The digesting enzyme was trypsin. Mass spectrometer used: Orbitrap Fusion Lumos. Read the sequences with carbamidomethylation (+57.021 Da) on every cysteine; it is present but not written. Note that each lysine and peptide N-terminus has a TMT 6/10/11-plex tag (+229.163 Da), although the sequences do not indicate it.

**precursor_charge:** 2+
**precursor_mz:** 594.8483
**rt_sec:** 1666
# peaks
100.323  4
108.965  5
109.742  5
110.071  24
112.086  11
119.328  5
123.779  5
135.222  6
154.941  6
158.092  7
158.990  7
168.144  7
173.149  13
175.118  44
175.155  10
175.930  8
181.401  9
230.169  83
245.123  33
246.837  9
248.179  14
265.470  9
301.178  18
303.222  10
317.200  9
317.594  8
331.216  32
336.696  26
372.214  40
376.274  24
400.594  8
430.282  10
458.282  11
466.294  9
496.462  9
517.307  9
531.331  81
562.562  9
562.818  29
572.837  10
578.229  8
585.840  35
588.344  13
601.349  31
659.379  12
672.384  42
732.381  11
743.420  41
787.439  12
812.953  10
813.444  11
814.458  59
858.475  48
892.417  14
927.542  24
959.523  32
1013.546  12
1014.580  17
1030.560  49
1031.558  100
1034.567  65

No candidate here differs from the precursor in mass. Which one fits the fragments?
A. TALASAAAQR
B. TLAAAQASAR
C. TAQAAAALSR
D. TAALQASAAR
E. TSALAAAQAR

The answer is C.

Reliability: 0.99
Peaks accounted for: 112.086 imm(R-NH3); 158.092 y1-NH3; 175.118 y1; 230.169 intact tag; 245.123 y2-NH3; 303.222 a1; 331.216 b1; 517.307 y5; 585.840 prec-H2O^2; 588.344 y6; 601.349 b4; 659.379 y7; 672.384 b5; 743.420 b6; 787.439 y8; 814.458 b7; 858.475 y9; 927.542 b8; 1014.580 b9